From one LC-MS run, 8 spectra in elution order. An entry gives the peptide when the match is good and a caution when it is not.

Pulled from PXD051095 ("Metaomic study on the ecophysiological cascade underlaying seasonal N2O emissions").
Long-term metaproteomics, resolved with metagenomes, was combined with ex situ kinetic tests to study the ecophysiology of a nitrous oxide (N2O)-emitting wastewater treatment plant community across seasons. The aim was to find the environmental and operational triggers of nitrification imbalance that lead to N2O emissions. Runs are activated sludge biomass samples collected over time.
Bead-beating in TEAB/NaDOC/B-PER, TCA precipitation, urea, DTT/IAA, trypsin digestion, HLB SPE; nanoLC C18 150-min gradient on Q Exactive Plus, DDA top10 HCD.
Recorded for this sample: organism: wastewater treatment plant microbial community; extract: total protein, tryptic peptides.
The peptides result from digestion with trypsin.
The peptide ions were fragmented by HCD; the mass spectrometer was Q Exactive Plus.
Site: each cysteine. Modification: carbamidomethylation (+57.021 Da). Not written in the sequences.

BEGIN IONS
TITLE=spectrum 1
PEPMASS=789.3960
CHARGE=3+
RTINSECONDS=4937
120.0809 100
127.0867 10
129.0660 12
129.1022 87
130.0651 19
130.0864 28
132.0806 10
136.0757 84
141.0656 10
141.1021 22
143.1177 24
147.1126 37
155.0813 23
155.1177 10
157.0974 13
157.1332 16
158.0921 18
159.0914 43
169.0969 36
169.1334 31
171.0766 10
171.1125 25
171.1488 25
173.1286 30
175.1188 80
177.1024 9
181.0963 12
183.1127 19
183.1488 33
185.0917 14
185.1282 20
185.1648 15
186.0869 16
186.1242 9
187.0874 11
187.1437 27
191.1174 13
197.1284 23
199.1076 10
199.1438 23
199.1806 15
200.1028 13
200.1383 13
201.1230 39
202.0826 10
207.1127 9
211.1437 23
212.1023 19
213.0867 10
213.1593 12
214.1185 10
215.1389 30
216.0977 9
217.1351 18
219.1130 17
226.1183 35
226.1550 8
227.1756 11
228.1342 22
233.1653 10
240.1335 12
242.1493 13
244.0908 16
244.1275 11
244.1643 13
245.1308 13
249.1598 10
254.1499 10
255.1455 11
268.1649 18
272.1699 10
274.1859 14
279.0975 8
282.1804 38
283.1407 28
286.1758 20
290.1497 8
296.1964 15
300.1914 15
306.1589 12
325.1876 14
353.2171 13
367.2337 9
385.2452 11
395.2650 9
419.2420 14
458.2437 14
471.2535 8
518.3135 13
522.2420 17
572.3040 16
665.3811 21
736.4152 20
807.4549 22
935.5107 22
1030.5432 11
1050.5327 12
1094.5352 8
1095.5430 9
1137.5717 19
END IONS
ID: KDGAVTPANSSSISDGAAAFVLMR at M+1 (likely); alternatively KDGAVTPAN[Deamidated]SSSISDGAAAFVLMR (long shot)
The 1 Da shift has two readings: isotope or deamidation.
Matched peaks, assuming the first:
120.0809,Imm-F
158.0921,y(1)-NH3+
175.1188,y(1)+
200.1028,int GAA
214.1185,int AAA
226.1183,b(2)-H2O+
228.1342,int GAV
244.0908,int DGA
244.1275,b(2)+
283.1407,b(3)-H2O+
290.1497,int AAF
306.1589,y(2)+
419.2420,y(3)+
471.2535,b(5)+
518.3135,y(4)+
572.3040,b(6)+
665.3811,y(5)+
736.4152,y(6)+
807.4549,y(7)+
935.5107,y(9)+
1050.5327,y(10)+
1137.5717,y(11)+

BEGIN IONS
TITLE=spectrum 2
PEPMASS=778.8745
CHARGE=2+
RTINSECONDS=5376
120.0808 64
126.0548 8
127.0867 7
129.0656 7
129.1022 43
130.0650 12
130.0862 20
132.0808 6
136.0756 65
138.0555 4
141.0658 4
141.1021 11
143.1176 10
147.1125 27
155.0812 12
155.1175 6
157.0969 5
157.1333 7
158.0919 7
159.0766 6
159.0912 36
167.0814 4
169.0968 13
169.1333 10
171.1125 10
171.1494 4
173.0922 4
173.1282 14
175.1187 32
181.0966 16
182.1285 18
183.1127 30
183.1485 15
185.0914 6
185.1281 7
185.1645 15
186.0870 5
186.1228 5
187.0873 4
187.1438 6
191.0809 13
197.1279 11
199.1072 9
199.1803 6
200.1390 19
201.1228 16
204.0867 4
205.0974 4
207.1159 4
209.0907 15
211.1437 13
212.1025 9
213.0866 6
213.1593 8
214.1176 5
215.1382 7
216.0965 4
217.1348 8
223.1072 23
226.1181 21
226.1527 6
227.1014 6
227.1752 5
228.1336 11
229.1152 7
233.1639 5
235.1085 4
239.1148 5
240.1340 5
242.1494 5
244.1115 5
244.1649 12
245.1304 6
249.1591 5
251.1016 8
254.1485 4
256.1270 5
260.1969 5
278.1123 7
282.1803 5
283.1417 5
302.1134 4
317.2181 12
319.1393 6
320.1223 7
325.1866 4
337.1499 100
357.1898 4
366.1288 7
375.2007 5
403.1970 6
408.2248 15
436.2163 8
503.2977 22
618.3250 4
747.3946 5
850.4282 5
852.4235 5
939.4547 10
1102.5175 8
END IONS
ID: EPQVYSSFDWGIK at M+1 (near certain)
PTMs: none
Theoretical neutral mass: 1554.7355 Da
Backbone bonds with an ion: 9 of 12
Matched peaks:
120.0808,Imm-F
129.1022,y(1)-H2O+
130.0862,y(1)-NH3+
136.0756,Imm-Y
147.1125,y(1)+
159.0912,Imm-W
199.1072,a(2)+
209.0907,b(2)-H2O+
227.1014,b(2)+
260.1969,y(2)+
317.2181,y(3)+
325.1866,int PQV
337.1499,b(3)-H2O+
357.1898,int WGI
436.2163,b(4)-H2O+
503.2977,y(4)+
618.3250,y(5)+
852.4235,y(7)+
939.4547,y(8)+
1102.5175,y(9)+

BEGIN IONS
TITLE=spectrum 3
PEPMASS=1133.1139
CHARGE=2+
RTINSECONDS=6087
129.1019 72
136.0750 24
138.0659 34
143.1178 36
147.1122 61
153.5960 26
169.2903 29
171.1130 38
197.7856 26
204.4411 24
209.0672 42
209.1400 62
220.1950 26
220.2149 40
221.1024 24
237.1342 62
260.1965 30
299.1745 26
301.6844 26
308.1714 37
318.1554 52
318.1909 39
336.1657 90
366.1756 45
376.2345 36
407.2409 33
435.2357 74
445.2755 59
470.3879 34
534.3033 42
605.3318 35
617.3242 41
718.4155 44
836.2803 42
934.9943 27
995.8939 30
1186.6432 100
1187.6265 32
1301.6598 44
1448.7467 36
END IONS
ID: GLIPTHVVFN[Deamidated]GAVGAITGDNALK (likely)
Matched peaks:
129.1019,y(1)-H2O+
143.1178,a(2)+
147.1122,y(1)+
171.1130,b(2)+
260.1965,y(2)+
318.1554,int PTH-H2O
336.1657,int PTH
435.2357,int PTHV
445.2755,y(4)+
534.3033,int PTHVV
617.3242,y(6)+
718.4155,b(7)+
1186.6432,y(13)+
1301.6598,y(14)+
1448.7467,y(15)+

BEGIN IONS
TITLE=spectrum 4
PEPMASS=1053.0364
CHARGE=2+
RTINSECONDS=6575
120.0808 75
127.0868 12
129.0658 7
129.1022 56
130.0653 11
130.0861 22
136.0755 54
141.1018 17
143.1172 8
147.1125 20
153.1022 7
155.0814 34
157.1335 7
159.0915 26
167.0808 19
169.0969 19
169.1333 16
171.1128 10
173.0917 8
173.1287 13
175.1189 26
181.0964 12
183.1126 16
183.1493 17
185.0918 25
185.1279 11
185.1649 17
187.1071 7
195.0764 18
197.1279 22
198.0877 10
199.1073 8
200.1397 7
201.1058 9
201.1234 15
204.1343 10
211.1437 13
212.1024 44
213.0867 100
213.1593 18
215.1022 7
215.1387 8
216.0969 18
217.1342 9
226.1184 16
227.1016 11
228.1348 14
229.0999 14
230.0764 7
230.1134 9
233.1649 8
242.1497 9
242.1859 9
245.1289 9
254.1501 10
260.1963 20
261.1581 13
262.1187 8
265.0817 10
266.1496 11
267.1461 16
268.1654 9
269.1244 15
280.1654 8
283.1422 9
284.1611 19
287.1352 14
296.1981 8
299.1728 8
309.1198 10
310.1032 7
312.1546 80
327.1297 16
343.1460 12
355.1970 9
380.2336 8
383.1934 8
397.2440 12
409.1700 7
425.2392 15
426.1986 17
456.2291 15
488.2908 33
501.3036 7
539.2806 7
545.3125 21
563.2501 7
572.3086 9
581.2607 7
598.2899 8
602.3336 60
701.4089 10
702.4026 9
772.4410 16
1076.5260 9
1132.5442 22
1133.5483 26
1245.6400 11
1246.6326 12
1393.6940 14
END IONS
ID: ATNPDVIFLGGMDAVGGPMLK at M+2 (near certain)
PTMs: none
Theoretical neutral mass: 2102.0540 Da
Backbone bonds with an ion: 12 of 20
Matched peaks:
120.0808,Imm-F
129.1022,y(1)-H2O+
130.0861,y(1)-NH3+
147.1125,y(1)+
155.0814,b(2)-H2O+
173.0917,b(2)+
212.1024,int GGP
228.1348,int LGG
242.1859,y(2)-H2O+
260.1963,y(2)+
269.1244,b(3)-H2O+
287.1352,b(3)+
312.1546,int PDV
327.1297,int NPD
343.1460,int GGPM
425.2392,int PDVI
426.1986,int NPDV
488.2908,y(4)+
545.3125,y(5)+
572.3086,int PDVIF
581.2607,b(6)-NH3+
598.2899,b(6)+
602.3336,y(6)+
701.4089,y(7)+
772.4410,y(8)+
1132.5442,y(12)+
1133.5483,y(12)+ isotope
1245.6400,y(13)+
1246.6326,y(13)+ isotope

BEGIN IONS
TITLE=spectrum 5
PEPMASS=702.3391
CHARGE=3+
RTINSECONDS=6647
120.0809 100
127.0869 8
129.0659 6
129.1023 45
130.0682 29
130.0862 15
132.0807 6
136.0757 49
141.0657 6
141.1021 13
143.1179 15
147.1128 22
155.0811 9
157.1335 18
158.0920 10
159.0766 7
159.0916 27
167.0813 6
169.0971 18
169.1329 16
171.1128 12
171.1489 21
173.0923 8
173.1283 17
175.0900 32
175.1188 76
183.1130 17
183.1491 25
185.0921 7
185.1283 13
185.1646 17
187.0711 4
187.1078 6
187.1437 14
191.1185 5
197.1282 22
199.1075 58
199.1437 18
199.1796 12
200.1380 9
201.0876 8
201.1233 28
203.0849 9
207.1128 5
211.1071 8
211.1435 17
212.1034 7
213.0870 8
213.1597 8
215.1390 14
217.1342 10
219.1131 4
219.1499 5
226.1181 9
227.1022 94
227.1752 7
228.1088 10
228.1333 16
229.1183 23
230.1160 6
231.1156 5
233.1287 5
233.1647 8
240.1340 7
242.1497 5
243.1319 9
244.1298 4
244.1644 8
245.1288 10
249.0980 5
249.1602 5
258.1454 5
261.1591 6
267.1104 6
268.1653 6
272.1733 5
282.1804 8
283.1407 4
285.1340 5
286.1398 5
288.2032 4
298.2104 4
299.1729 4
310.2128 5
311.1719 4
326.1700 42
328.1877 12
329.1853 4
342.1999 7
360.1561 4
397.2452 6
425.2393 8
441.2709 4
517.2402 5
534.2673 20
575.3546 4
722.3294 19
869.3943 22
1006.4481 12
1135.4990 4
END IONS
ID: MAPEVVVELEHFGMPFDR at M+2 (very likely)
PTMs: none
Theoretical neutral mass: 2101.9965 Da
Backbone bonds with an ion: 8 of 17
Matched peaks:
120.0809,Imm-F
158.0920,y(1)-NH3+
175.0900,a(2)+
175.1188,y(1)+
203.0849,b(2)+
219.1131,y(3)++
298.2104,int VVV
326.1700,int PEV
328.1877,int EVV
342.1999,int VEL
360.1561,int PFD
425.2393,int PEVV
441.2709,int VVEL
517.2402,y(4)-NH3+
534.2673,y(4)+
722.3294,y(6)+
869.3943,y(7)+
1006.4481,y(8)+
1135.4990,y(9)+

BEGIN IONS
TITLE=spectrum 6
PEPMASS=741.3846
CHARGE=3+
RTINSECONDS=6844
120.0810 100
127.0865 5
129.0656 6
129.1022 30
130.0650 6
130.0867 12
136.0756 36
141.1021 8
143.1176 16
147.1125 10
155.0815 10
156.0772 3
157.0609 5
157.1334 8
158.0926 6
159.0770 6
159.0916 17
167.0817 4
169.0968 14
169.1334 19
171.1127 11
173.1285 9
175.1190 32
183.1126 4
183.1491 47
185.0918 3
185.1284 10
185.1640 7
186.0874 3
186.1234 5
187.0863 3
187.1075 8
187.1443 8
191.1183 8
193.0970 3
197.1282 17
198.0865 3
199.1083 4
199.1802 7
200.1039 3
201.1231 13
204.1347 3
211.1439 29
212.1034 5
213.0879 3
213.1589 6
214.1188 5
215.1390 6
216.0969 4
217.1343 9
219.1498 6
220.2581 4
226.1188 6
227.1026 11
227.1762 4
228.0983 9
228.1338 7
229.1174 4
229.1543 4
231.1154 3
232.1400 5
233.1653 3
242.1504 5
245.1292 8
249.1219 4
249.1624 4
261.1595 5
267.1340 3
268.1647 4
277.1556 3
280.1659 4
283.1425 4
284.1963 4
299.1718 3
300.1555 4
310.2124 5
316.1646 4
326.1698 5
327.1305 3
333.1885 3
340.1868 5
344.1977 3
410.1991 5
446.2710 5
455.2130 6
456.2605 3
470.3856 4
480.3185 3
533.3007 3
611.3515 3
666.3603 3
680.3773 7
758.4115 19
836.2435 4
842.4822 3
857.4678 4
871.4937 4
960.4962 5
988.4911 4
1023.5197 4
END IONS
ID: DLDRPFLMPIEDVFSITGR at M+1 (very likely)
PTMs: none
Theoretical neutral mass: 2220.1249 Da
Backbone bonds with an ion: 9 of 18
Matched peaks:
120.0810,Imm-F
158.0926,y(1)-NH3+
175.1190,y(1)+
201.1231,a(2)+
229.1174,b(2)+
232.1400,y(2)+
316.1646,y(3)-NH3+
333.1885,y(3)+
340.1868,int PIE
446.2710,y(4)+
455.2130,int PIED
533.3007,y(5)+
680.3773,y(6)+
960.4962,a(8)+
988.4911,b(8)+
1023.5197,y(9)+

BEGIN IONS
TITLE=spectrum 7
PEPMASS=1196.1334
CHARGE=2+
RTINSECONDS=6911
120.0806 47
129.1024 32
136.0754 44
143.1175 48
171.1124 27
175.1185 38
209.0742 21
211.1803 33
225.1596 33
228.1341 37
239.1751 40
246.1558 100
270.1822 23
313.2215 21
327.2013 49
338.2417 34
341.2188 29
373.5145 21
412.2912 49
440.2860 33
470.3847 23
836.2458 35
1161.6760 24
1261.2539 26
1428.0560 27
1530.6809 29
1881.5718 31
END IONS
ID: GIVGILPPLPPGCLSTVWGDDAR at M+1 (very likely)
PTMs: only the fixed ones
Theoretical neutral mass: 2389.2464 Da
Backbone bonds with an ion: 6 of 22
Matched peaks:
143.1175,a(2)+
171.1124,b(2)+
175.1185,y(1)+
246.1558,y(2)+
270.1822,b(3)+
327.2013,b(4)+
412.2912,a(5)+
440.2860,b(5)+

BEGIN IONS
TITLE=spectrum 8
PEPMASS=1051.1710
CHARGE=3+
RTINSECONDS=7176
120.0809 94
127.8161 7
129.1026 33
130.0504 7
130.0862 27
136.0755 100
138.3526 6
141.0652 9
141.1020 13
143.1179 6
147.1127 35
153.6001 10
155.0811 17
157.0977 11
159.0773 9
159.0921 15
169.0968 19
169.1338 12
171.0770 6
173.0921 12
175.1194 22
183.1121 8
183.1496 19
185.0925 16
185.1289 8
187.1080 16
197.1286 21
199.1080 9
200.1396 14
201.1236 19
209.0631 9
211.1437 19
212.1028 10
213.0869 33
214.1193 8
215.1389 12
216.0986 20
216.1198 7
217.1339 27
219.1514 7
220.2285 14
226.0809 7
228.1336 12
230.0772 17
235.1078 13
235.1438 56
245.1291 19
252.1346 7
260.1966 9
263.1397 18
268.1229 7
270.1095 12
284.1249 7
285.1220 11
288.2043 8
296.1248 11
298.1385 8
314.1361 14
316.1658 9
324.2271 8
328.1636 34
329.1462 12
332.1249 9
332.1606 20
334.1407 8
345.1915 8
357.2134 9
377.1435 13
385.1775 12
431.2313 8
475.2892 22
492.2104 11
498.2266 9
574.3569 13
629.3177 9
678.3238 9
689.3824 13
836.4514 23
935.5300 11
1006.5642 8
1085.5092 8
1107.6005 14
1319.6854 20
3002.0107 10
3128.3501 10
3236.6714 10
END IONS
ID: YVNDFSVTAGPFTMSAGSPN[Deamidated]TAVFDVTNLK (very likely)
PTMs: deamidation on N20
Theoretical neutral mass: 3150.4856 Da
Backbone bonds with an ion: 12 of 29
Matched peaks:
120.0809,Imm-F
129.1026,y(1)-H2O+
130.0862,y(1)-NH3+
136.0755,Imm-Y
147.1127,y(1)+
216.0986,int SAG
235.1438,a(2)+
245.1291,b(2)-H2O+
260.1966,y(2)+
263.1397,b(2)+
296.1248,int PN[Deamidated]T-H2O
314.1361,int PN[Deamidated]T
329.1462,int VND
345.1915,y(6)++
357.2134,y(3)-NH3+
377.1435,int NDF
475.2892,y(4)+
492.2104,b(4)+
574.3569,y(5)+
689.3824,y(6)+
836.4514,y(7)+
935.5300,y(8)+
1006.5642,y(9)+
1107.6005,y(10)+
1319.6854,y(12)+